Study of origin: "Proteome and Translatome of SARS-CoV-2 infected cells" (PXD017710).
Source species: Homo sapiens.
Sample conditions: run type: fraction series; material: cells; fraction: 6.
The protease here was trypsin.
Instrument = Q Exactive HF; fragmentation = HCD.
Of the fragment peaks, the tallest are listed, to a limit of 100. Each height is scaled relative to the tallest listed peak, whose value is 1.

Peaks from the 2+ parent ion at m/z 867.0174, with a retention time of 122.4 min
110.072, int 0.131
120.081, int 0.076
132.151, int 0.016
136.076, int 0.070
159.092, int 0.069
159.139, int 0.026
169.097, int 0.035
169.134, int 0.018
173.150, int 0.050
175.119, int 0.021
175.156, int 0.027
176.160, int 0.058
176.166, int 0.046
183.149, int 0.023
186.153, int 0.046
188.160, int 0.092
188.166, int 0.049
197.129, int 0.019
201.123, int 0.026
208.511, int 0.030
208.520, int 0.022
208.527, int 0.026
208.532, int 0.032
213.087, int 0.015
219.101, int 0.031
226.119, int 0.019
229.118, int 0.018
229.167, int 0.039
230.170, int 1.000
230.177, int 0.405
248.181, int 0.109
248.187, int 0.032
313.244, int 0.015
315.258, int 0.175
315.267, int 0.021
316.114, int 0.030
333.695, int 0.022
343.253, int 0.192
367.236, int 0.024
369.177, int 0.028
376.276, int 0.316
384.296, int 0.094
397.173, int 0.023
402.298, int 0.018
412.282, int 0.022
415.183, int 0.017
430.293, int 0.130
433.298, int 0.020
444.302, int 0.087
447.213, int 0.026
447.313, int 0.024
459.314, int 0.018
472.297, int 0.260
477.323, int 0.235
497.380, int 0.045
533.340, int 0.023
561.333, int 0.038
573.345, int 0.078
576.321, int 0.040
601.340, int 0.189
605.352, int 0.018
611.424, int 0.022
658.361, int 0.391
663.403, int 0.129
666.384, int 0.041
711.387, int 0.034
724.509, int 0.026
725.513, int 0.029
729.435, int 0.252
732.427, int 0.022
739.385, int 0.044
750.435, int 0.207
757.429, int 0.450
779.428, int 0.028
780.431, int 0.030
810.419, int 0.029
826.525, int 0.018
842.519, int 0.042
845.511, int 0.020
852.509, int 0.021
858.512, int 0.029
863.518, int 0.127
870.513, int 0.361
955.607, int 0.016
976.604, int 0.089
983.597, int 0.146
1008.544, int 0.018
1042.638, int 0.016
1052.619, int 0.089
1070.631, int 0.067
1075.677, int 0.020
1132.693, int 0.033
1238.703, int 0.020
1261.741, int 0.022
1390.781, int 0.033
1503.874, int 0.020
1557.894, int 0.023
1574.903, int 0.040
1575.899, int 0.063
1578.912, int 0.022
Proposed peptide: (+229.16)-LEEGVLLSWTK(+229.16)
Probability: 99%
PTMs: a TMT 6/10/11-plex tag on the N-terminus and a TMT 6/10/11-plex tag on K11
Elemental formula: C75[13C]8H135N15[15N]2O22
Intensity explained: 66%
Organism: Homo sapiens
Precursor neutral mass: 1732.020 Da
Order taken from the database: none
What each peak is: {"whole tag": 230.17, "b5+": 757.43, "b4+": 658.36, "b6+": 870.51, "y1+": 376.28, "b2+": 472.30, "a5+": 729.44, "y2+": 477.32, "y4+": 750.44, "b1+": 343.25, "b3+": 601.34, "a1+": 315.26, "b7+": 983.60, "y3+": 663.40, "y5+": 863.52, "y6+": 976.60, "b8-H2O+": 1052.62, "a2+": 444.30, "a3+": 573.35, "imm(W)": 159.09, "b8+": 1070.63, "a6+": 842.52, "y8+": 1132.69, "y10+": 1390.78, "internal-EEG": 316.11, "internal-LS": 201.12, "y9+": 1261.74, "y4-H2O+": 732.43, "b6-H2O+": 852.51, "y7+": 1075.68, "b9-H2O+": 1238.70, "y5-H2O+": 845.51, "y2-H2O+": 459.31, "internal-EEGV": 415.18, "a8+": 1042.64, "a7+": 955.61}